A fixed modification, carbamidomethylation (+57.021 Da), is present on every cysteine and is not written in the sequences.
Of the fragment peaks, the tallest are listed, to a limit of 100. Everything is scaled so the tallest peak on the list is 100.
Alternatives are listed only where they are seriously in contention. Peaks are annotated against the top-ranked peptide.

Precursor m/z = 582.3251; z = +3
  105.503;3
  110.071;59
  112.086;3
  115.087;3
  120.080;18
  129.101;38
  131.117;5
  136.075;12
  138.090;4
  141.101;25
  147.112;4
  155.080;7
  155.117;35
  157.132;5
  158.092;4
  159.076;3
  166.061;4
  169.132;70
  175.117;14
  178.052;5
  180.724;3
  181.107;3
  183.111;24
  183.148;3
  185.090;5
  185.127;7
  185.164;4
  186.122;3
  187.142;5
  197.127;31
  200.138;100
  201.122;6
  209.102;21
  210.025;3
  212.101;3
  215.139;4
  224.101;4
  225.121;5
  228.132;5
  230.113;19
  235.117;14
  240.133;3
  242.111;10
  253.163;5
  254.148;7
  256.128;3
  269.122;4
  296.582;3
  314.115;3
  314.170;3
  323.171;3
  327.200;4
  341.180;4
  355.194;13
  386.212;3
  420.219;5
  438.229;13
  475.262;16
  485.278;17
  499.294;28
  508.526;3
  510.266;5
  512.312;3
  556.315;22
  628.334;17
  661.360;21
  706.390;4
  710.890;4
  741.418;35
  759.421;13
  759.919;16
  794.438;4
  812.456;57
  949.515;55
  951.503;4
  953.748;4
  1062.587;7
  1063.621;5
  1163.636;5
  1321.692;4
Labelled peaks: y3+ +PGG = 230.113, y4+ +R = 386.212, y5+ +L = 499.294, y6+ +E = 628.334, y7+ +I = 741.418, y8+ +A = 812.456, y9+ +H = 949.515, y9++ = 475.262, y10+ +I = 1062.587, y11+ +T = 1163.636, y13+ +GT = 1321.692, y13++ = 661.360, y14++ +V = 710.890, y15++ +P = 759.421, b2+ +NI = 228.132, y3-H2O+ = 212.101, y8-H2O+ = 794.438, a2+ = 200.138, internal PG = 155.080, internal AI-CO = 157.132, internal GT = 159.076, internal PV-CO = 169.132, internal HA-CO = 181.107, internal AI = 185.127, internal PV = 197.127, internal HA = 209.102, internal PVG = 254.148, internal AIE = 314.170, internal PVGT = 355.194, internal IELR = 512.312, imm(H) = 110.071, imm(R-NH3) = 112.086, y15++ M+1 = 759.919
Candidate sequences:
1) NIPVGTTIHAIELRPGG - 0.99
Modifications: none
Formula: C77H129N23O23
Mass error: -5.6 ppm
Bond coverage: 12 of 16
From protein: Large ribosomal subunit protein uL2 (rplB, Q9L0D7)
Residues: 135-151
Species: Streptomyces coelicolor
Measured neutral mass: 1743.953 Da

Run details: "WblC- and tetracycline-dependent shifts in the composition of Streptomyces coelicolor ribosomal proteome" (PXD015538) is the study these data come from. Material from Streptomyces coelicolor A3(2) was analysed. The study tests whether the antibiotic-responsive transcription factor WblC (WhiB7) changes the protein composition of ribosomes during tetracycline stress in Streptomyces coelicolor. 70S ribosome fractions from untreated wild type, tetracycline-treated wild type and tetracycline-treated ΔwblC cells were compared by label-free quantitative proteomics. The sample: strain: A3(2); material: 70S ribosome fraction; genotype: wild type; treatment: untreated. Proteins were digested with trypsin. How were the spectra acquired? On Q Exactive, using HCD.